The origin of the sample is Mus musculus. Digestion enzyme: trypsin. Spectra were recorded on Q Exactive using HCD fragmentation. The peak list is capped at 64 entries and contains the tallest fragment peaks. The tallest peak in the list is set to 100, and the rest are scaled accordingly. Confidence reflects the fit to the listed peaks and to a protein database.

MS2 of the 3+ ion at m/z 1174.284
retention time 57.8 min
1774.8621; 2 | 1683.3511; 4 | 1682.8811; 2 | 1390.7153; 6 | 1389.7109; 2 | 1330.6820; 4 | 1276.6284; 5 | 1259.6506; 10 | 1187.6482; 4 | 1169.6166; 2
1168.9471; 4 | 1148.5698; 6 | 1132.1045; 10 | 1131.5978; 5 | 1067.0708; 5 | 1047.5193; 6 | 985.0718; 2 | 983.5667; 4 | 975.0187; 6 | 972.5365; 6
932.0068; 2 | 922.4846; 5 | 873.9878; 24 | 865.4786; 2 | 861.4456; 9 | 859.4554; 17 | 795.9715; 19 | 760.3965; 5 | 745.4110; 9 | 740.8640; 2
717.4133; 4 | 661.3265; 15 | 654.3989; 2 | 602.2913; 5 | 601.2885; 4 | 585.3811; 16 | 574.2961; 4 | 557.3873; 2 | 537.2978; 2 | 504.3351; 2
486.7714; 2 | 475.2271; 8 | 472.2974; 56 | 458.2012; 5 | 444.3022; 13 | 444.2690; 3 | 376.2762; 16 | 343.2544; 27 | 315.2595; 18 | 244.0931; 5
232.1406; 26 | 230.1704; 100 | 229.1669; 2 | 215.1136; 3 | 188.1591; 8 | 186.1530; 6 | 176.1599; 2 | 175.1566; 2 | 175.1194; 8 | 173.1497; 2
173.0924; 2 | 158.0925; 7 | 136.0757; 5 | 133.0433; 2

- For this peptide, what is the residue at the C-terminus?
  It is arginine (R).

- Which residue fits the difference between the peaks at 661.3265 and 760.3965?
  The residue mass of valine (V) is 99.0684, which matches the gap of 99.0700.

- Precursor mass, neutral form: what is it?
  3519.830 Da, where the mass equals 3 times (m/z − 1.00728).

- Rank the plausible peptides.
  [TMT6plex]-LEIC[Carbamidomethyl]NLTADALESDK[TMT6plex]LQTWTVSVNEGR (99%)

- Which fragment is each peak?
  y1 at 175.1194 | y2 at 232.1406 | y4 at 475.2271 | y5 at 574.2961 | y6 at 661.3265 | y7 at 760.3965 | y8 at 861.4456 | y9 at 1047.5193 | y10 at 1148.5698 | y11 at 1276.6284 | y12 at 1389.7109 | y13²⁺ at 873.9878 | y15²⁺ at 975.0187 | y18²⁺ at 1131.5978 | b1 at 343.2544 | b2 at 472.2974 | b3 at 585.3811 | b4 at 745.4110 | b5 at 859.4554 | b6 at 972.5365 | b9 at 1259.6506 | b10 at 1330.6820 | b14 at 1774.8621 | y1-NH3 at 158.0925 | y2-NH3 at 215.1136 | y4-NH3 at 458.2012 | y13-NH3²⁺ at 865.4786 | a1 at 315.2595 | a2 at 444.3022 | a3 at 557.3873 | a4 at 717.4133 | int TA at 173.0924 | int NE at 244.0931 | Imm-C(cam) at 133.0433 | whole tag at 230.1704 | y18²⁺ M+1 at 1132.1045

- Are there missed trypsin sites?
  1, located after K15.